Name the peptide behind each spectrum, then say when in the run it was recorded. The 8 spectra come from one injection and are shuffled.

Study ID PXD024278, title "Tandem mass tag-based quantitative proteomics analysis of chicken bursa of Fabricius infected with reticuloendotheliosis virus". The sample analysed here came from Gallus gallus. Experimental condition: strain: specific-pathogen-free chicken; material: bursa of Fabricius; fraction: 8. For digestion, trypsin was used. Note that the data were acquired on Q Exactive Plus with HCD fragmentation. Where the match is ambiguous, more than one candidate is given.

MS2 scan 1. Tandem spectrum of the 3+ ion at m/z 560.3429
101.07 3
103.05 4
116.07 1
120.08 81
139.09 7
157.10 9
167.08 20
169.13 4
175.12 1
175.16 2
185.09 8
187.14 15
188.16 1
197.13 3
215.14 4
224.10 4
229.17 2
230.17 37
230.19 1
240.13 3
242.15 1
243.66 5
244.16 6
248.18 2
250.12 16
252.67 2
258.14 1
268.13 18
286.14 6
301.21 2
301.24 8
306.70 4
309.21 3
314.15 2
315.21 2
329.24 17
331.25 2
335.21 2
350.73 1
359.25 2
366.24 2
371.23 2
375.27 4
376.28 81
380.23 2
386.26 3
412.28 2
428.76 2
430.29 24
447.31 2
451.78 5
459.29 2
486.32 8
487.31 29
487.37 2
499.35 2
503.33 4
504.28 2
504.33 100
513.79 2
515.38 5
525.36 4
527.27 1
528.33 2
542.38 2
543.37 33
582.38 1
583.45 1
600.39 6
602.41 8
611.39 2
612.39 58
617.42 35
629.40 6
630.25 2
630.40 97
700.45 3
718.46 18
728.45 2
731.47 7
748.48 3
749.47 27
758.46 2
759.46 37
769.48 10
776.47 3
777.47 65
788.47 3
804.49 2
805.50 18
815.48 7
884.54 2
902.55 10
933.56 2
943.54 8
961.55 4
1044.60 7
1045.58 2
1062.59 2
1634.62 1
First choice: [TMT6plex]-VTLSFPSTLQK[TMT6plex]
How sure: 0.99
Also possible: none in contention
Marked peaks: 101.07 (Q immonium) | 120.08 (F immonium) | 157.10 (int. PS-CO) | 167.08 (int. PS-H2O) | 185.09 (int. PS) | 187.14 (int. TL-CO) | 197.13 (int. TL-H2O) | 215.14 (int. TL) | 230.17 (whole tag) | 242.15 (int. LQ) | 244.16 (y2-NH3^2) | 252.67 (y2^2) | 268.13 (int. PST-H2O) | 286.14 (int. PST) | 301.24 (a1) | 309.21 (y3^2) | 329.24 (b1) | 350.73 (y4-H2O^2) | 359.25 (y1-NH3) | 376.28 (y1) | 412.28 (b2-H2O) | 430.29 (b2) | 451.78 (y6^2) | 486.32 (y2-H2O) | 487.31 (y2-NH3) | 504.33 (y2) | 515.38 (a3) | 525.36 (b3-H2O) | 543.37 (b3) | 600.39 (y3-NH3) | 602.41 (a4) | 612.39 (b4-H2O) | 617.42 (y3) | 630.40 (b4) | 700.45 (y4-H2O) | 718.46 (y4) | 749.47 (a5) | 759.46 (b5-H2O) | 777.47 (b5) | 788.47 (y5-NH3) | 805.50 (y5) | 884.54 (y6-H2O) | 902.55 (y6) | 933.56 (a7) | 943.54 (b7-H2O) | 961.55 (b7)
Eluted at 29.4 min

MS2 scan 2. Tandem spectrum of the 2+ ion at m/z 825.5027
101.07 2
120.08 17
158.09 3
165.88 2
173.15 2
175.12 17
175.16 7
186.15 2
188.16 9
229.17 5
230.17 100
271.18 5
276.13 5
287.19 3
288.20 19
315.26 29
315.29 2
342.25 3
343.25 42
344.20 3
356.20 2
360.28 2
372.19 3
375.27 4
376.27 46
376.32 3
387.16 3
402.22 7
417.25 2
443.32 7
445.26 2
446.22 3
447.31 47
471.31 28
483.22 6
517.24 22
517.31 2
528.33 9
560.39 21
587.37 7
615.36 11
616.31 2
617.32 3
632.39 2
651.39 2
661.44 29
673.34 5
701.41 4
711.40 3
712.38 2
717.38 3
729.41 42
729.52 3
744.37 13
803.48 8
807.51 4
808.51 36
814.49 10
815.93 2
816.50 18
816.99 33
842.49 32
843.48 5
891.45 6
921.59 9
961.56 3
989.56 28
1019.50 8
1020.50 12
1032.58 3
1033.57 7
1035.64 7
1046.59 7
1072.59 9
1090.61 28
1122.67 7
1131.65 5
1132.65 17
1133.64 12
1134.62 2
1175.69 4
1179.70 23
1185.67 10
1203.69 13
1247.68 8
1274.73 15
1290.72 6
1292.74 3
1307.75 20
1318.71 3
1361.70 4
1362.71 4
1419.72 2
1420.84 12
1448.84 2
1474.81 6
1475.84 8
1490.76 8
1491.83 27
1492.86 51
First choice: [TMT6plex]-LQGSNIFTIAK[TMT6plex]
How sure: 0.99
Also possible: none in contention
Marked peaks: 101.07 (Q immonium) | 120.08 (F immonium) | 230.17 (whole tag) | 315.26 (a1) | 343.25 (b1) | 372.19 (int. GSNI) | 376.27 (y1) | 387.16 (int. QGSN) | 443.32 (a2) | 447.31 (y2) | 471.31 (b2) | 528.33 (b3) | 560.39 (y3) | 587.37 (a4) | 615.36 (b4) | 661.44 (y4) | 701.41 (a5) | 711.40 (b5-H2O) | 712.38 (b5-NH3) | 729.41 (b5) | 808.51 (y5) | 814.49 (a6) | 816.50 (precursor-H2O^2) | 816.99 (precursor-NH3^2) | 842.49 (b6) | 921.59 (y6) | 961.56 (a7) | 989.56 (b7) | 1035.64 (y7) | 1072.59 (b8-H2O) | 1090.61 (b8) | 1122.67 (y8) | 1175.69 (a9) | 1179.70 (y9) | 1185.67 (b9-H2O) | 1203.69 (b9) | 1274.73 (b10) | 1290.72 (y10-NH3) | 1307.75 (y10)
Apparently also in the isolation window: [TMT6plex]-GDDVGAFQLVELR/2 at m/z 824.45, with 175.12 (y1) | 288.20 (y2) | 402.22 (b2) | 417.25 (y3) | 517.24 (b3) | 616.31 (b4) | 673.34 (b5) | 744.37 (b6) | 1019.50 (b8) | 1032.58 (y9) | 1131.65 (y10) | 1361.70 (y12)
Eluted at 29.3 min

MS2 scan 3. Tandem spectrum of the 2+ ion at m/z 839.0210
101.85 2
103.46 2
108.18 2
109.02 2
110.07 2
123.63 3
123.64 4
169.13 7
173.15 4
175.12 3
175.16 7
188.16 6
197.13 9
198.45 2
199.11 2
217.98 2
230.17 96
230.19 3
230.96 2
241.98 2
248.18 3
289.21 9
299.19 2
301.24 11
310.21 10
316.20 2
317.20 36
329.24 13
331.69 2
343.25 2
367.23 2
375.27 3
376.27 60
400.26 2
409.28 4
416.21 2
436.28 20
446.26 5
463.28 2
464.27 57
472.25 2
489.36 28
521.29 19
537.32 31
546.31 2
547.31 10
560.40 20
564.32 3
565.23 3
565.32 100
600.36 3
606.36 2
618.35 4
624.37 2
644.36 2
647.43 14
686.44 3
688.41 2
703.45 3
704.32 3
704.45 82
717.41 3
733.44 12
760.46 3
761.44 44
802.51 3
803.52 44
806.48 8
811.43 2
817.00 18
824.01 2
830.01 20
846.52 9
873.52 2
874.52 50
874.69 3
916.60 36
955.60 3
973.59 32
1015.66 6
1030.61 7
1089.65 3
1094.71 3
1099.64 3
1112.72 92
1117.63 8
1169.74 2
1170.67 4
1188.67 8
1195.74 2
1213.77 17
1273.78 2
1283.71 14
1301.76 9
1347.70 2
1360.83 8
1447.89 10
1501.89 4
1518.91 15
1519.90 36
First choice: [TMT6plex]-SFTPVLVGSALK[TMT6plex]
How sure: 0.99
Also possible: none in contention
Marked peaks: 169.13 (int. PV-CO) | 197.13 (int. PV) | 199.11 (int. TP) | 230.17 (whole tag) | 289.21 (a1) | 310.21 (int. PVL) | 317.20 (b1) | 376.27 (y1) | 409.28 (int. PVLV) | 436.28 (a2) | 446.26 (b2-H2O) | 464.27 (b2) | 489.36 (y2) | 537.32 (a3) | 560.40 (y3) | 565.32 (b3) | 644.36 (b4-H2O) | 647.43 (y4) | 686.44 (y5-H2O) | 704.45 (y5) | 733.44 (a5) | 761.44 (b5) | 803.52 (y6) | 830.01 (precursor-H2O^2) | 846.52 (a6) | 874.52 (b6) | 916.60 (y7) | 973.59 (b7) | 1015.66 (y8) | 1030.61 (b8) | 1094.71 (y9-H2O) | 1099.64 (b9-H2O) | 1112.72 (y9) | 1170.67 (b10-H2O) | 1188.67 (b10) | 1213.77 (y10) | 1301.76 (b11) | 1360.83 (y11)
Eluted at 30.6 min

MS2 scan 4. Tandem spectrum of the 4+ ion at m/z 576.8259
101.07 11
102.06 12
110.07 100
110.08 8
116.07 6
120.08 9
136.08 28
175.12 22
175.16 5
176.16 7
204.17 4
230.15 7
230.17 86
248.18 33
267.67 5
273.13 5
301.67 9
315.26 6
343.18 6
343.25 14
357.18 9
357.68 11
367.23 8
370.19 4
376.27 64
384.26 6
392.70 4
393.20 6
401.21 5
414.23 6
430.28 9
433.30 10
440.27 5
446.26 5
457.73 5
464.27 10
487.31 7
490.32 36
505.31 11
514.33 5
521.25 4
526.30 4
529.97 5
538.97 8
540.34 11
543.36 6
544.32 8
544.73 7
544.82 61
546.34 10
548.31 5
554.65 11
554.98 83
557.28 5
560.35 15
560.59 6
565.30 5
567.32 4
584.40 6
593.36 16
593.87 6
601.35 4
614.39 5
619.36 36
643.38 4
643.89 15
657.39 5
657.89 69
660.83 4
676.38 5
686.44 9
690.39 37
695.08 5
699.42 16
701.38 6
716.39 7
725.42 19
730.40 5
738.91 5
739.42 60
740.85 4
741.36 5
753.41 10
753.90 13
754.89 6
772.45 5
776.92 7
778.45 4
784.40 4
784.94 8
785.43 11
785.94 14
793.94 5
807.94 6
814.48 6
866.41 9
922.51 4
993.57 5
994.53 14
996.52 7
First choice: [TMT6plex]-LLGADEK[TMT6plex]EYHAEGGK[TMT6plex]
How sure: 0.99
Also possible: none in contention
Marked peaks: 102.06 (E immonium) | 110.07 (H immonium) | 136.08 (Y immonium) | 230.17 (whole tag) | 301.67 (y4-NH3^2) | 315.26 (a1) | 343.25 (b1) | 376.27 (y1) | 414.23 (y6^2) | 433.30 (y2) | 490.32 (y3) | 538.97 (b10^3) | 584.40 (b4) | 593.36 (b7^2) | 601.35 (y4-H2O) | 619.36 (y4) | 657.89 (b8^2) | 690.39 (y5) | 699.42 (b5) | 730.40 (y9-NH3^2) | 738.91 (y9^2) | 739.42 (b9^2) | 807.94 (b10^2)
Eluted at 17.5 min

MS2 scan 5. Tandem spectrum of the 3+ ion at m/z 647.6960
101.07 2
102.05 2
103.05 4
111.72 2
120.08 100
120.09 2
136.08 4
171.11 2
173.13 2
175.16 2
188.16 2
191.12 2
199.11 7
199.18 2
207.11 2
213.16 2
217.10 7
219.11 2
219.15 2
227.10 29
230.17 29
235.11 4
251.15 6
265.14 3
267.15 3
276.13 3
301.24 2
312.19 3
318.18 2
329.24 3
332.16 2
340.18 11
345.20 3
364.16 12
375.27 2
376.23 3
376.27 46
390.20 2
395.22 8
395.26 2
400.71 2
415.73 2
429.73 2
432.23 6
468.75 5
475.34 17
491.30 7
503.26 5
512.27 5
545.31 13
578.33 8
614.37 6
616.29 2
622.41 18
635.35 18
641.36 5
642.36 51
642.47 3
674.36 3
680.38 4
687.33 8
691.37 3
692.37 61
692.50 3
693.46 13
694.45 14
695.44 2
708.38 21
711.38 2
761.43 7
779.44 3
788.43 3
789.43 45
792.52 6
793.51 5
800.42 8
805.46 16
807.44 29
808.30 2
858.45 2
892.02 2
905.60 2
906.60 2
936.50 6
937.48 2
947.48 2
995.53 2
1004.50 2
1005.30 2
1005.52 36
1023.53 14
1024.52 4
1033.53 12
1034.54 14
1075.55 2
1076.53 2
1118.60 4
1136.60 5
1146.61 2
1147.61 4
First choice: [TMT6plex]-DSPLFFSLLGGSDK[TMT6plex]
How sure: 0.99
Also possible: none in contention
Marked peaks: 120.08 (F immonium) | 171.11 (int. LG) | 207.11 (int. FS-CO) | 217.10 (int. FS-H2O) | 230.17 (whole tag) | 235.11 (int. FS) | 318.18 (y4^2) | 345.20 (b1) | 376.27 (y1) | 432.23 (b2) | 491.30 (y2) | 578.33 (y3) | 614.37 (a4) | 635.35 (y4) | 641.36 (y10-H2O^2) | 642.36 (b4) | 674.36 (y5-H2O) | 692.37 (y5) | 761.43 (a5) | 788.43 (y6-NH3) | 789.43 (b5) | 805.46 (y6) | 936.50 (b6) | 1005.52 (b7-H2O) | 1023.53 (b7) | 1118.60 (b8-H2O) | 1136.60 (b8)
Eluted at 35.5 min

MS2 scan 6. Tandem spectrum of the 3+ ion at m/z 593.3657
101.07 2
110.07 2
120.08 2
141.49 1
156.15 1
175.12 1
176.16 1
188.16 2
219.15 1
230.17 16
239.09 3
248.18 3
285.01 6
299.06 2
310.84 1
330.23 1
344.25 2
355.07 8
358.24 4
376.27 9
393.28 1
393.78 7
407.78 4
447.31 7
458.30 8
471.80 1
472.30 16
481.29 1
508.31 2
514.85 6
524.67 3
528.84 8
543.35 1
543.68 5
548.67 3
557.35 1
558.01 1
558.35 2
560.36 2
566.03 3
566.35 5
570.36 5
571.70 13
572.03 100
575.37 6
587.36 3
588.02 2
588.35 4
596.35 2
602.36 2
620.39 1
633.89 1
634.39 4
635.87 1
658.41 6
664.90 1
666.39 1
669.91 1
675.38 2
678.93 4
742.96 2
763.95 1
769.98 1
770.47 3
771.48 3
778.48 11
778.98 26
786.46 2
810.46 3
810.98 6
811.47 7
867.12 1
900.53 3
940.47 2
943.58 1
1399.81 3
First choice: [TMT6plex]-QK[TMT6plex]VELM[Oxidation]QAK[TMT6plex]
How sure: 0.99
Also possible: none in contention
Marked peaks: 101.07 (Q immonium) | 230.17 (whole tag) | 330.23 (a1) | 358.24 (b2^2) | 376.27 (y1) | 407.78 (b3^2) | 447.31 (y2) | 472.30 (b4^2) | 528.84 (b5^2) | 558.35 (y3-NH3) | 572.03 (precursor-CH4SO^3) | 575.37 (y3) | 587.36 (precursor-H2O^3) | 602.36 (b6^2) | 658.41 (y4-CH4SO) | 666.39 (b7^2) | 900.53 (y6-CH4SO) | 943.58 (b4)
Eluted at 14.9 min

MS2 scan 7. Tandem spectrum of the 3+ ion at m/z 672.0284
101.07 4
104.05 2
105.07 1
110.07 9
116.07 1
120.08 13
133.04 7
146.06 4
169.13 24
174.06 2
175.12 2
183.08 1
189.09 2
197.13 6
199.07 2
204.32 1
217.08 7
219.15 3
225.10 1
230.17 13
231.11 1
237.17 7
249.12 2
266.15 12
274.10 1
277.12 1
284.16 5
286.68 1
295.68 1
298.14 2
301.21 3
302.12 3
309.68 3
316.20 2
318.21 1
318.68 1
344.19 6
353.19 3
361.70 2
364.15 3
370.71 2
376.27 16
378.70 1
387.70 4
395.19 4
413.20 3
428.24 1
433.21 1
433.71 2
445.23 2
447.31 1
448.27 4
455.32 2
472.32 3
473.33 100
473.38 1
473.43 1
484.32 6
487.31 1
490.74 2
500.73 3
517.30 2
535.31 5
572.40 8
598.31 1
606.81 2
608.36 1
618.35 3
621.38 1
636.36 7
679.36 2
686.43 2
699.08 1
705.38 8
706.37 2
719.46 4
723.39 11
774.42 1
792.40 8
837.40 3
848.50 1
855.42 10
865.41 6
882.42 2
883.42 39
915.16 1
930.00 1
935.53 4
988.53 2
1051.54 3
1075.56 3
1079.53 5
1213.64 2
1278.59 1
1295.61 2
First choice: [TMT6plex]-AFSTSC[Carbamidomethyl]PVSEFVPK[TMT6plex]
How sure: 0.99
Also possible: none in contention
Marked peaks: 120.08 (F immonium) | 133.04 (C(cam) immonium) | 169.13 (int. PV-CO) | 189.09 (int. ST) | 197.13 (int. PV) | 199.07 (int. SE-H2O) | 217.08 (int. SE) | 230.17 (whole tag) | 237.17 (y2^2) | 249.12 (int. EF-CO) | 266.15 (int. PVS-H2O) | 277.12 (int. EF) | 284.16 (int. PVS) | 301.21 (b1) | 364.15 (int. SEF) | 376.27 (y1) | 413.20 (int. PVSE) | 448.27 (b2) | 455.32 (y2-H2O) | 473.33 (y2) | 517.30 (b3-H2O) | 535.31 (b3) | 572.40 (y3) | 608.36 (a4) | 618.35 (b4-H2O) | 636.36 (b4) | 705.38 (b5-H2O) | 719.46 (y4) | 723.39 (b5) | 848.50 (y5) | 855.42 (a6) | 865.41 (b6-H2O) | 883.42 (b6) | 935.53 (y6) | 1051.54 (a8) | 1079.53 (b8) | 1295.61 (b10)
Eluted at 28.2 min

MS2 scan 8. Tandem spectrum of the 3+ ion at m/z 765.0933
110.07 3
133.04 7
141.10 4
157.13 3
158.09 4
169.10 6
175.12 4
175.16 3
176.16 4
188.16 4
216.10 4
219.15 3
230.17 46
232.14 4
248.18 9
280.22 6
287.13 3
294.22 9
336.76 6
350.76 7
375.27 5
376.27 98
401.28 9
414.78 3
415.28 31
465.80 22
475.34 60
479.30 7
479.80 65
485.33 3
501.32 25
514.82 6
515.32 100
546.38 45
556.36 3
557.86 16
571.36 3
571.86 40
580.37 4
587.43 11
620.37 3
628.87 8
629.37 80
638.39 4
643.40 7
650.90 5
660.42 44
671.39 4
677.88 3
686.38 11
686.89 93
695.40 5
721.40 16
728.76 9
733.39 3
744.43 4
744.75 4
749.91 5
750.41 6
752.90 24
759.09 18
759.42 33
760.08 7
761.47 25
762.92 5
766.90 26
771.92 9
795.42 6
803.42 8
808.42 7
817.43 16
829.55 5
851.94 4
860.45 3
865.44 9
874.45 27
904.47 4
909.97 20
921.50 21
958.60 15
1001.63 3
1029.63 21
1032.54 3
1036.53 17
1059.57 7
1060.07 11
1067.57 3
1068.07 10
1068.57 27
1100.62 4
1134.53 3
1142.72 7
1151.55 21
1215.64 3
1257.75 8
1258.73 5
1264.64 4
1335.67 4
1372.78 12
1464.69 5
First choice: [TMT6plex]-K[TMT6plex]LEEAIDDC[Carbamidomethyl]TNAVK[TMT6plex]
How sure: 0.99
Also possible: none in contention
Marked peaks: 133.04 (C(cam) immonium) | 216.10 (int. TN) | 230.17 (whole tag) | 287.13 (int. TNA) | 294.22 (b1^2) | 350.76 (b2^2) | 376.27 (y1) | 415.28 (b3^2) | 475.34 (y2) | 479.80 (b4^2) | 515.32 (b5^2) | 546.38 (y3) | 571.86 (b6^2) | 587.43 (b1) | 620.37 (b7-H2O^2) | 629.37 (b7^2) | 643.40 (y4-NH3) | 660.42 (y4) | 677.88 (b8-H2O^2) | 686.89 (b8^2) | 759.09 (precursor-H2O^3) | 759.42 (precursor-NH3^3) | 761.47 (y5) | 766.90 (b9^2) | 808.42 (b10-H2O^2) | 817.43 (b10^2) | 829.55 (b3) | 865.44 (b11-H2O^2) | 874.45 (b11^2) | 904.47 (y6-NH3) | 909.97 (b12^2) | 921.50 (y6) | 958.60 (b4) | 1001.63 (a5) | 1029.63 (b5) | 1036.53 (y7) | 1134.53 (y8-NH3) | 1142.72 (b6) | 1151.55 (y8) | 1257.75 (b7) | 1264.64 (y9) | 1335.67 (y10)
Eluted at 21.2 min